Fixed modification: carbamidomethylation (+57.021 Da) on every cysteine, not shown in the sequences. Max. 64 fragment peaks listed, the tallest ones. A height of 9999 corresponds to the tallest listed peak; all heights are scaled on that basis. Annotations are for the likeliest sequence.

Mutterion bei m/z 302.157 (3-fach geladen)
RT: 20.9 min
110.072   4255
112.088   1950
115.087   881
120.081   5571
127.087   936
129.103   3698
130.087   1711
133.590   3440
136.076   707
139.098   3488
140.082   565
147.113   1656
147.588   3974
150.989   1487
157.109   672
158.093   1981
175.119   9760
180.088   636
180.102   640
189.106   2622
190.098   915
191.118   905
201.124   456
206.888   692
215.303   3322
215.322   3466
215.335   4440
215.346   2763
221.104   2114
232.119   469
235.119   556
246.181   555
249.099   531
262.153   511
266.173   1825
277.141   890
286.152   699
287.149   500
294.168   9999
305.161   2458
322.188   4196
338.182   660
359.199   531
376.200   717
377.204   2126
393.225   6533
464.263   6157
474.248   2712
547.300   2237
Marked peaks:
175.12	y(1)+
322.19	y(2)+
393.23	y(3)+
464.26	y(4)+
294.17	b(2)+
147.59	b(2)++
221.10	b(3)++
157.11	y(1)-H2O+
158.09	y(1)-NH3+
305.16	y(2)-NH3+
376.20	y(3)-NH3+
547.30	y(5)-CH4SO+
277.14	b(2)-NH3+
377.20	b(3)-CH4SO+
266.17	a(2)+
110.07	imm H
112.09	imm R-NH3
120.08	imm F
Interpretation: RHM(ox)AAFR
Confidence: 99%
Monoisotopic mass: 903.4497 Da
Intensity explained: 59%
Backbone bonds with an ion: 5 of 6
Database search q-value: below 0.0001
Protein's organism: Homo sapiens
Order not shown by the fragments: R1-H2

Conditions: Sample conditions: material: SDS-PAGE gel band of immunoprecipitate; treatment: immunoprecipitation with monoclonal antibody; extract: antibody pull-down, in-gel digest. Protein cleavage by trypsin. Fragment ions were generated by HCD.